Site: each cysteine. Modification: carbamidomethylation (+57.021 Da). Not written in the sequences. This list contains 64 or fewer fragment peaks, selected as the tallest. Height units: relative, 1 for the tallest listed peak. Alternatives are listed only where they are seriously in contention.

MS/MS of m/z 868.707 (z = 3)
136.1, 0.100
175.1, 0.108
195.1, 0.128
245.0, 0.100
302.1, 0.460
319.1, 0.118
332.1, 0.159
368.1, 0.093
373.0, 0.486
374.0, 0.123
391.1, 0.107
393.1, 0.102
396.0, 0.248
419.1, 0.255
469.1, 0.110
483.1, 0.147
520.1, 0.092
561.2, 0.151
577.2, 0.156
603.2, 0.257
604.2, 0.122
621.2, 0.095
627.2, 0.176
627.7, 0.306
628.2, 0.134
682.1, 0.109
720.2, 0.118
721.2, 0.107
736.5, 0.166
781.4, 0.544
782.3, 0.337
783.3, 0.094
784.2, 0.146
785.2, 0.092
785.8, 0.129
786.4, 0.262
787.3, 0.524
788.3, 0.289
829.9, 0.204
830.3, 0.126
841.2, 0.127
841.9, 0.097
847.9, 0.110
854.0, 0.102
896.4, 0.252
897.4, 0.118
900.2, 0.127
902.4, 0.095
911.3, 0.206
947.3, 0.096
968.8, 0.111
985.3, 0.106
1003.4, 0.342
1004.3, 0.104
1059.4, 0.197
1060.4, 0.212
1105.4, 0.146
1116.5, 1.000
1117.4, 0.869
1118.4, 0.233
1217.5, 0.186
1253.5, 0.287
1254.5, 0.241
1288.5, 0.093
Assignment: [Gln->pyro-Glu]-QM[Oxidation]HSWDYSGPYHGYDGFAIFAR 99%
Modifications: cyclisation to pyroglutamate on the N-terminus and oxidation on M2
Chemical formula: C121H154N30O34S
Calculated monoisotopic mass: 2603.0964 Da
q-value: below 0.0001
Protein: Nitrogenase protein alpha chain (nifD, O84929)
Organism: Trichodesmium erythraeum
Neutral mass: 2603.099 Da
Explained peaks: 175.1 y1; 393.1 y3; 577.2 y5; 781.4 y7; 896.4 y8; 1059.4 y9; 1116.5 y10; 1253.5 y11; 627.2 y11 2+; 785.8 y14 2+; 829.9 y15 2+; 1105.4 y19 2+; 396.0 b3; 483.1 b4; 784.2 b6; 947.3 b7; 787.3 b20 3+; 368.1 a3; 136.1 imm(Y); 782.3 y7 iso1; 785.2 b6 iso1; 897.4 y8 iso1; 1117.4 y10 iso1; 1254.5 y11 iso1

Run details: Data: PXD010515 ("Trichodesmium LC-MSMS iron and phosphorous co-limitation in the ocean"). Organism: Trichodesmium erythraeum IMS101. Sample details: strain: IMS101. Enzyme used for proteolysis: trypsin. The instrument in this experiment was Orbitrap Fusion. Expect fragment mass errors of up to 0.5 m/z.